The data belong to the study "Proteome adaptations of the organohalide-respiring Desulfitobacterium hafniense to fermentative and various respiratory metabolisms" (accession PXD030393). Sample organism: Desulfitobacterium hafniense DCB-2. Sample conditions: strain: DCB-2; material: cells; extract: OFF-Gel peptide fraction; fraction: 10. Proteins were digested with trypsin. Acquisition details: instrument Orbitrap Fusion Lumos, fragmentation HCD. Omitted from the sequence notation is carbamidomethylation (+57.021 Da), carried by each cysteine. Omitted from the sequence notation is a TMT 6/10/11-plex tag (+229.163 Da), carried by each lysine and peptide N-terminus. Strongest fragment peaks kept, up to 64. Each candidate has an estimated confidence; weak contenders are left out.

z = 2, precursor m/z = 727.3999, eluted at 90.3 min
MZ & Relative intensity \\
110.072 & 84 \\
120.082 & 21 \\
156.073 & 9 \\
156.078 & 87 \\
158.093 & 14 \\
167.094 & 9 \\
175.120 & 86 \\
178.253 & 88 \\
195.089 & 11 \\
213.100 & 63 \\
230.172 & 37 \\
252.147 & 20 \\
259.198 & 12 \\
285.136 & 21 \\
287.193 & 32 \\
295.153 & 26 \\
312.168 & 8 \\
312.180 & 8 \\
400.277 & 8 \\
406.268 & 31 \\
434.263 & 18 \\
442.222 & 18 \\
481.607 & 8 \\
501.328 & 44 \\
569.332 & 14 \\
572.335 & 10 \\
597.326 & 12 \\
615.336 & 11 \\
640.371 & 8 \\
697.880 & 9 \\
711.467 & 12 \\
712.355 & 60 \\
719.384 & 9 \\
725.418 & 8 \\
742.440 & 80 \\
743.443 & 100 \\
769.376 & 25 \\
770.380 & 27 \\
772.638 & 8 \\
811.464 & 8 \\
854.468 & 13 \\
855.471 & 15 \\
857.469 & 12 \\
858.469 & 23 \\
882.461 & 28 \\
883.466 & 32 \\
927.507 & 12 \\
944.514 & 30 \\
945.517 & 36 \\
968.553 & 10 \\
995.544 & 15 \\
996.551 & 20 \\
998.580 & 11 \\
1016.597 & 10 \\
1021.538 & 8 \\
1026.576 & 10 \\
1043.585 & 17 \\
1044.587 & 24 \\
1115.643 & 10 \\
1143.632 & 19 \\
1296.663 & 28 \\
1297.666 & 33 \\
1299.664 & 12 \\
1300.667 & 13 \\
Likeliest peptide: GFYDGIIFHR, probability 99%
PTMs: only the fixed ones
Chemical formula: C67[13C]4H101N16[15N]O16
Precursor error: +9.3 ppm
Explained intensity: 41%
Bond coverage: 9 of 9
Observed mass: 1452.785 Da
Order taken from the database: none
Marked peaks: {"175.12": "y1", "110.07": "imm. H", "742.44": "y6", "712.36": "b4", "230.17": "whole tag", "287.19": "b1", "406.27": "a2", "882.46": "b6", "295.15": "y2-NH3", "769.38": "b5", "120.08": "imm. F", "442.22": "y3-NH3", "434.26": "b2", "995.54": "b7", "158.09": "y1-NH3", "569.33": "a3", "854.47": "a6", "857.47": "y7", "259.20": "a1", "597.33": "b3", "572.34": "y4", "312.18": "y2", "725.42": "y6-NH3"}